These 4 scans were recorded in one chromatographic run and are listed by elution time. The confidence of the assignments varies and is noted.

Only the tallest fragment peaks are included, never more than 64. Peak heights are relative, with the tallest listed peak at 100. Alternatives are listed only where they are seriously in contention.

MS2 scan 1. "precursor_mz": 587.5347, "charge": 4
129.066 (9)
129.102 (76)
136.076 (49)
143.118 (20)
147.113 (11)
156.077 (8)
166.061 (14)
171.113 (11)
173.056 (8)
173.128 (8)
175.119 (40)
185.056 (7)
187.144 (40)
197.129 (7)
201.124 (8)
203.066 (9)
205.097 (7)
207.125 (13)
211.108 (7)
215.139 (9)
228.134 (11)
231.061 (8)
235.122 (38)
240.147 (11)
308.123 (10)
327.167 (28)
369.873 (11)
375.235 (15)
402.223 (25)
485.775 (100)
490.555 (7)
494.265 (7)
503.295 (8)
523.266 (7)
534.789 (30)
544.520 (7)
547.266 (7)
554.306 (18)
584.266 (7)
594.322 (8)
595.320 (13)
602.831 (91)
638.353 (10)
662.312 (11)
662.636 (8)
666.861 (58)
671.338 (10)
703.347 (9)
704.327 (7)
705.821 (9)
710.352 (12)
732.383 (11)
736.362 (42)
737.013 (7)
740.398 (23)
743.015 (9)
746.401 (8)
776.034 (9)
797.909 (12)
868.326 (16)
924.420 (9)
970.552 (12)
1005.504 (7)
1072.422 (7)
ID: GDYKDSSDFGAPHPQVQ(deam)SVRR
Est. probability: 50%
Lower-ranked matches: GDYKDSSDFGAPHPQ(deam)VQSVRR (45%)
Neutral mass: 2346.110 Da
Matched peaks under the best match:
  129.066 int(GA)
  136.076 immonium Y
  173.056 b2
  175.119 y1
  185.056 int(DS-H2O)
  203.066 int(DS)
  205.097 int(FG)
  207.125 int(PH-CO)
  228.134 int(QV)
  235.122 int(PH)
  308.123 a3
  369.873 y9^3
  402.223 y10^3
  485.775 y8^2
  544.520 y19^4
  554.306 y9^2
  594.322 y10-NH3^2
  602.831 y10^2
  638.353 y11^2
  666.861 y12^2
  671.338 y18^3
  740.398 y13^2
  797.909 y14^2
  868.326 b8
  970.552 y8
  1072.422 b10

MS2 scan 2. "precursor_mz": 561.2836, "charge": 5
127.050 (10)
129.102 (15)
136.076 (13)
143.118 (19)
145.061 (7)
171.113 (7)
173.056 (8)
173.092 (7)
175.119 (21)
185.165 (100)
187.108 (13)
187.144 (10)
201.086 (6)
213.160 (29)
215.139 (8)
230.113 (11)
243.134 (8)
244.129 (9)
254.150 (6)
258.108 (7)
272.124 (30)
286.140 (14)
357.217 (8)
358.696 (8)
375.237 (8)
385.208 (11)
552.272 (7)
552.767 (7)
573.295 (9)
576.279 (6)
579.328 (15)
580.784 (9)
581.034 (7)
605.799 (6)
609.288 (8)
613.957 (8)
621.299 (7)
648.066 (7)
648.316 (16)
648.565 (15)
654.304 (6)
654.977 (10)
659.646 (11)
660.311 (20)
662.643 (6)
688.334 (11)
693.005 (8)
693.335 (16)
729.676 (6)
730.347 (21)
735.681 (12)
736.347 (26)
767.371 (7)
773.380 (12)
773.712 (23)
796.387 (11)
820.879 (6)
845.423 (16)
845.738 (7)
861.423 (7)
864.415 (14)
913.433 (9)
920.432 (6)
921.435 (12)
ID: VLGDVIEVH(ox)GKHEERQDEHGFISR
Est. probability: 15%
Lower-ranked matches: VLGDVIEVHGKH(ox)EERQDEHGFISR (15%)
Neutral mass: 2801.382 Da
Matched peaks under the best match:
  175.119 y1
  185.165 a2
  213.160 b2
  272.124 int(GDV)
  286.140 int(LGD)
  358.696 y6^2
  375.237 y3
  385.208 b4
  579.328 y5
  693.005 y17^3
  693.335 y17^3 iso1
  773.712 y19^3
  845.423 y7

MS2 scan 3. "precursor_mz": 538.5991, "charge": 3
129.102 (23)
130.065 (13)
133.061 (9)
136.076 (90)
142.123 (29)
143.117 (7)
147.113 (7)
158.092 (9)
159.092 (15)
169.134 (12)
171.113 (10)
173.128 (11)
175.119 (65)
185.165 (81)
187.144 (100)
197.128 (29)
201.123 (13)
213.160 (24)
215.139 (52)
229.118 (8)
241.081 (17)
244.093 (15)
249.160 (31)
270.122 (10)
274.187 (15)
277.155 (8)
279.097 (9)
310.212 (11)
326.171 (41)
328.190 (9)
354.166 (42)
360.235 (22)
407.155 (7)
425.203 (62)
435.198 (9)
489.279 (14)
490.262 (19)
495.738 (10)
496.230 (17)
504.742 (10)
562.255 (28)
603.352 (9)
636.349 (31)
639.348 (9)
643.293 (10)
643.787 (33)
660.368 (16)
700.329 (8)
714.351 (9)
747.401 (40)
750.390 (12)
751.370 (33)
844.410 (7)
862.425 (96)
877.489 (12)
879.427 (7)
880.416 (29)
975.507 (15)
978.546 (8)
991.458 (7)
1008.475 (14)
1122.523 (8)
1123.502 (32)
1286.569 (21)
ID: ITIYDQEN(deam)FQ(deam)GKR
Est. probability: 80%
Lower-ranked matches: ITIYDQ(deam)ENFQ(deam)GKR (15%)
Neutral mass: 1612.775 Da
Matched peaks under the best match:
  136.076 immonium Y
  158.092 y1-NH3
  175.119 y1
  187.144 a2
  197.128 b2-H2O
  215.139 b2
  244.093 int(DQ)
  249.160 int(IY-CO)
  277.155 int(IY)
  279.097 int(YD)
  310.212 b3-H2O
  360.235 y3
  407.155 int(YDQ)
  489.279 y4
  495.738 y8-H2O^2
  496.230 y8-NH3^2
  504.742 y8^2
  562.255 y9^2
  636.349 y5
  643.787 y10^2
  700.329 y11^2
  751.370 y6
  880.416 y7
  991.458 y8-NH3
  1008.475 y8
  1123.502 y9
  1286.569 y10

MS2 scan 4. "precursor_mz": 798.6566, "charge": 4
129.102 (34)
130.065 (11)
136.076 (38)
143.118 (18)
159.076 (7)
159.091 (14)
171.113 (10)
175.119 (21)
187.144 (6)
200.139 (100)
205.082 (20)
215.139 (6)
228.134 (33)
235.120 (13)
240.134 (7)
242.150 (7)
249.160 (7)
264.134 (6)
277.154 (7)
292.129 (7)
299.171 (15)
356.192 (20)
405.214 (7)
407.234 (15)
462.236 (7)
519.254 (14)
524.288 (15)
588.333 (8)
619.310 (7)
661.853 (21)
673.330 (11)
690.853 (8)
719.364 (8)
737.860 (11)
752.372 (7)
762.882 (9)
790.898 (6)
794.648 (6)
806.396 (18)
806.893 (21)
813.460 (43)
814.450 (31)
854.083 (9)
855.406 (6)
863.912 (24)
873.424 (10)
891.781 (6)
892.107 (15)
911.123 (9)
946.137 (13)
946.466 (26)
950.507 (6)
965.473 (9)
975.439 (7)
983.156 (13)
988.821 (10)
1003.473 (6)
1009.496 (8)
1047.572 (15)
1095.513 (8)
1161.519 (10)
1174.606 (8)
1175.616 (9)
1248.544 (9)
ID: (cam)-GLQYLLEKGDYKDSSDFGAPHPQVQSVR
Est. probability: 50%
Lower-ranked matches: GLQYLLEK(cam)GDYKDSSDFGAPHPQVQSVR (10%)
Neutral mass: 3190.597 Da
Matched peaks under the best match:
  136.076 immonium Y
  175.119 y1
  200.139 a2
  228.134 b2
  235.120 int(PH)
  242.150 int(LQ)
  249.160 int(YL-CO)
  264.134 int(QY-CO)
  277.154 int(YL)
  292.129 int(QY)
  356.192 b3
  405.214 int(LQY)
  407.234 y7^2
  519.254 b4
  524.288 y9^2
  661.853 y12^2
  673.330 y18^3
  719.364 y13^2
  762.882 y14^2
  790.898 b13^2
  806.396 y15^2
  806.893 y15^2 iso1
  813.460 y7
  854.083 y23^3
  855.406 y16-NH3^2
  863.912 y16^2
  891.781 y24^3
  946.137 y25^3
  946.466 y25^3 iso1
  950.507 y8
  988.821 y26^3
  1009.496 y18^2
  1047.572 y9
  1095.513 y20^2
  1174.606 b10
  1175.616 y11

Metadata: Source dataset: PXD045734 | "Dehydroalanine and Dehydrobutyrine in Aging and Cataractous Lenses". The sample comes from Homo sapiens. Experimental condition: material: lens fiber cells; extract: urea-insoluble fraction; lens region: outer nucleus. Digestion was done with trypsin. Mass spectrometer: Q Exactive. Fragmentation method: HCD.